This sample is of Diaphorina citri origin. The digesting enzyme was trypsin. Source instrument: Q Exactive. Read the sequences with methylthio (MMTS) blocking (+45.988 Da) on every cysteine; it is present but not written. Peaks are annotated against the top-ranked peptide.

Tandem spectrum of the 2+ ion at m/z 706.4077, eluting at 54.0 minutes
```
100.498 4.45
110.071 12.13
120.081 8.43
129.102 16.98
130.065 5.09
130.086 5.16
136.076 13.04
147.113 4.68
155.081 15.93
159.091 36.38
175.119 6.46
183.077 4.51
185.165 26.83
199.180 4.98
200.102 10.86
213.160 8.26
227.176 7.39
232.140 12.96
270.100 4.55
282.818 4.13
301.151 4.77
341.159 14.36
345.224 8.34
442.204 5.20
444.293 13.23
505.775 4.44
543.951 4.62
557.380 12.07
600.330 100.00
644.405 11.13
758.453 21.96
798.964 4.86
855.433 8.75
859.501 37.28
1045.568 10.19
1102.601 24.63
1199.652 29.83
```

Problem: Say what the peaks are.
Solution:
m/z 175.119: y1 +R
m/z 232.140: y2 +G
m/z 345.224: y3 +I
m/z 444.293: y4 +V
m/z 557.380: y5 +I
m/z 644.405: y6 +S
m/z 758.453: y7 +N
m/z 859.501: y8 +T
m/z 1102.601: y10 +GW
m/z 1199.652: y11 +P
m/z 600.330: y11^2
m/z 213.160: b2 +IV
m/z 855.433: b8
m/z 185.165: a2
m/z 155.081: internal PG
m/z 341.159: internal PGW
m/z 159.091: immonium W

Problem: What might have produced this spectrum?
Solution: IVPGWTNSIVIGR [99%]

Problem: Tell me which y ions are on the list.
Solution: y1, y2, y3, y4, y5, y6, y7, y8, y10 and y11.

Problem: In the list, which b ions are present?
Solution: b2 and b8.

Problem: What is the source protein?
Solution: isocitrate dehydrogenase (NADP(+)) (LOC103517970, A0A3Q0JEQ3), residues 145 to 157.

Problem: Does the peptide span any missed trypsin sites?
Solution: The peptide contains none.